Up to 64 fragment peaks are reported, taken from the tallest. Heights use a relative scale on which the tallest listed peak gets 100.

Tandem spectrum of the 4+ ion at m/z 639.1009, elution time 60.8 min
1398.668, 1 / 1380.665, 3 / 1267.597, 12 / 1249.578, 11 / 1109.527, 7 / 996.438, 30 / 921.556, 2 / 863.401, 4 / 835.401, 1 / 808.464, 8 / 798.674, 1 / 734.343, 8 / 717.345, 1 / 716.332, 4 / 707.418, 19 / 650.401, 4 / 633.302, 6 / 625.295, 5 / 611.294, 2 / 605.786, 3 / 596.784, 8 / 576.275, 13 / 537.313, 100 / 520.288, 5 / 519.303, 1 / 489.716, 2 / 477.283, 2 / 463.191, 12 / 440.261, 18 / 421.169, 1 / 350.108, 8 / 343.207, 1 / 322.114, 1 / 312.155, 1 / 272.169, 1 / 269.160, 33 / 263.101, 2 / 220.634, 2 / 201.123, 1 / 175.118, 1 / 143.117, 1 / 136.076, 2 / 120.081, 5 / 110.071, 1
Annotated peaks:
175.118 → y1
272.169 → y2
343.207 → y3
440.261 → y4
220.634 → y4^2+
537.313 → y5
269.160 → y5^2+
650.401 → y6
707.418 → y7
808.464 → y8
921.556 → y9
520.288 → y5-NH3
263.101 → FD internal
120.081 → F immonium
Best match: RAMTKDNNLLGRFDLTGIPPAPR
Certainty: very likely
PTMs: none
Molecular formula: C111H185N35O32S
Calculated monoisotopic mass: 2552.3646 Da
Protein: Heat shock 70 kDa protein 1-like (HSPA1L, P34931)
Protein positions: 449-471
Protein's organism: Homo sapiens
Measured neutral mass: 2552.374 Da

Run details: Origin (species): Homo sapiens. Note that fragmentation was by HCD.